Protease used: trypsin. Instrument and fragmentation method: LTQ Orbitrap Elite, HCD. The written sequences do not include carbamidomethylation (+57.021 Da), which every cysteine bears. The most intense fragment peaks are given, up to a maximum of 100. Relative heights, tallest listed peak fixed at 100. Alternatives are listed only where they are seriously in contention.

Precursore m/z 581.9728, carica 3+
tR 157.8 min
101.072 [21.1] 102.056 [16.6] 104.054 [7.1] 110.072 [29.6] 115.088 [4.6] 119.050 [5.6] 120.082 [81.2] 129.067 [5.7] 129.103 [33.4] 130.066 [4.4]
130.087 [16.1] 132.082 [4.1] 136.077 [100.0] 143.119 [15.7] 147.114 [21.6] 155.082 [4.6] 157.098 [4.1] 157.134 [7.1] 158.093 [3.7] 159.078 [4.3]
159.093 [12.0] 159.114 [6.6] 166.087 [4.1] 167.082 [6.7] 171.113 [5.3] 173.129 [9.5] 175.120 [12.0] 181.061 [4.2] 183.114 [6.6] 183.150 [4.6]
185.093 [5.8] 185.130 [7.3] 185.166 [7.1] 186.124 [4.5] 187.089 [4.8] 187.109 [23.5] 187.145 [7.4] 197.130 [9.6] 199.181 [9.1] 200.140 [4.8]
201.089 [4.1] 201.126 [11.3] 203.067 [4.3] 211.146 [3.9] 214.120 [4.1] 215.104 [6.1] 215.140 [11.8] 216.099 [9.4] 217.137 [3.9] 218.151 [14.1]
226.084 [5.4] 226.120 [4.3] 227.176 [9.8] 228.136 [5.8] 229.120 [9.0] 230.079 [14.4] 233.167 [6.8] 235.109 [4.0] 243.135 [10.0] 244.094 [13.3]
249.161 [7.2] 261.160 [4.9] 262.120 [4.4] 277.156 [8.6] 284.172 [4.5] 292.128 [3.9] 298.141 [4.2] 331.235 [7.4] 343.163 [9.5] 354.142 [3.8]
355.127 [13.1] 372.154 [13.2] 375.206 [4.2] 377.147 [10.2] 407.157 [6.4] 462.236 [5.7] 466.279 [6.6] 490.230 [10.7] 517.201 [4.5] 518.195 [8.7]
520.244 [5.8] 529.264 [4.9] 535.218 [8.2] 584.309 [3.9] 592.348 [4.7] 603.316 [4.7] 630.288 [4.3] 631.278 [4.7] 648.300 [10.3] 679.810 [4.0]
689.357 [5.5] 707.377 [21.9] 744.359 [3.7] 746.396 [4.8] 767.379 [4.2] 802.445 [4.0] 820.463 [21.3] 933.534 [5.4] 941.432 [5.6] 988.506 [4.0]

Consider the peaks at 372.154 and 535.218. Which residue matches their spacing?
The observed gap, 163.064, agrees with the residue mass of tyrosine (Y), 163.063.

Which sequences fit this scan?
1. QDQYLYLLDNFIAK (99%)

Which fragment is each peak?
101.072 = a1 | 120.082 = immonium F | 129.103 = y1-H2O | 130.087 = y1-NH3 | 136.077 = immonium Y | 147.114 = y1 | 157.134 = internal IA-CO | 185.130 = internal IA | 199.181 = internal LL-CO | 200.140 = y2-H2O | 201.126 = y2-NH3 | 216.099 = a2 | 218.151 = y2 | 226.084 = b2-H2O | 227.176 = internal LL | 229.120 = internal LD | 230.079 = internal DN | 233.167 = internal FI-CO | 244.094 = b2 | 249.161 = internal YL-CO | 261.160 = internal FI | 262.120 = internal NF | 277.156 = internal YL | 292.128 = internal QY | 331.235 = y3 | 343.163 = internal LDN | 354.142 = b3-H2O | 355.127 = b3-NH3 | 372.154 = b3 | 375.206 = internal NFI | 377.147 = internal DNF | 407.157 = internal DQY | 490.230 = internal LDNF | 518.195 = b4-NH3 | 520.244 = internal DQYL | 535.218 = b4 | 592.348 = y5 | 630.288 = b5-H2O | 631.278 = b5-NH3 | 648.300 = b5 | 707.377 = y6 | 802.445 = y7-H2O | 820.463 = y7

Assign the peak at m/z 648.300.
It is b5 at m/z 648.300: the first 5 residues (QDQYL), charge 1+.

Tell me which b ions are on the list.
b2, b3, b4 and b5.

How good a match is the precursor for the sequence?
The expected m/z is 581.9699, making the error +4.9 ppm.

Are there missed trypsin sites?
Missed cleavages: none.